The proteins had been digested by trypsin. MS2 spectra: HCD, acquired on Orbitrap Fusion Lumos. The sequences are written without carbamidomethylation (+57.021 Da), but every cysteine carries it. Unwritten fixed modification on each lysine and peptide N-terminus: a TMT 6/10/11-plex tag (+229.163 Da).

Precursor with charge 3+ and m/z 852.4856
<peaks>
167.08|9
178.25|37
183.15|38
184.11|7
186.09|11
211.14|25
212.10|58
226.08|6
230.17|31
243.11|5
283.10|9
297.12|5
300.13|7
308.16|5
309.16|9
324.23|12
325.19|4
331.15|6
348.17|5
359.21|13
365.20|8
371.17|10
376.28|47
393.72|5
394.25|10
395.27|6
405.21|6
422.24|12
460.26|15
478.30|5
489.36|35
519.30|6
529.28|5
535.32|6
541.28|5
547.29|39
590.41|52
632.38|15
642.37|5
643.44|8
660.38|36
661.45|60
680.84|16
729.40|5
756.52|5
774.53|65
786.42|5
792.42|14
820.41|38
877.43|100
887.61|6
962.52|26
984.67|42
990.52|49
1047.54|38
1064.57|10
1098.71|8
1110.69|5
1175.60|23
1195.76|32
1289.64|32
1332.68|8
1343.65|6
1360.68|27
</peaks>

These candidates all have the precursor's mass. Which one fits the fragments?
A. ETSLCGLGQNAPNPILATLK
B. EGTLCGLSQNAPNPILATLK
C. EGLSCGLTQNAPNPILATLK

A, namely ETSLCGLGQNAPNPILATLK. Tally of matched b and y ions: 20 for A, 14 for B and 14 for C.

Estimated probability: 99%
Matched peaks: 183.15 internal-PI-CO; 184.11 internal-PN-CO; 186.09 internal-GQ; 211.14 internal-PI; 212.10 internal-PN; 230.17 intact tag; 243.11 internal-QN; 300.13 internal-GQN; 309.16 internal-PNP; 324.23 internal-PIL; 325.19 internal-NPI; 331.15 internal-LCG; 359.21 b(1); 371.17 internal-GQNA; 376.28 y(1); 395.27 internal-PILA; 422.24 internal-PNPI; 460.26 b(2); 489.36 y(2); 519.30 a(3); 529.28 b(3)-H2O; 535.32 internal-PNPIL; 547.29 b(3); 590.41 y(3); 632.38 a(4); 642.37 b(4)-H2O; 643.44 y(4)-H2O; 660.38 b(4); 661.45 y(4); 756.52 y(5)-H2O; 774.53 y(5); 792.42 a(5); 820.41 b(5); 877.43 b(6); 887.61 y(6); 962.52 a(7); 984.67 y(7); 990.52 b(7); 1047.54 b(8); 1098.71 y(8); 1175.60 b(9); 1195.76 y(9); 1289.64 b(10); 1332.68 a(11); 1343.65 b(11)-NH3; 1360.68 b(11)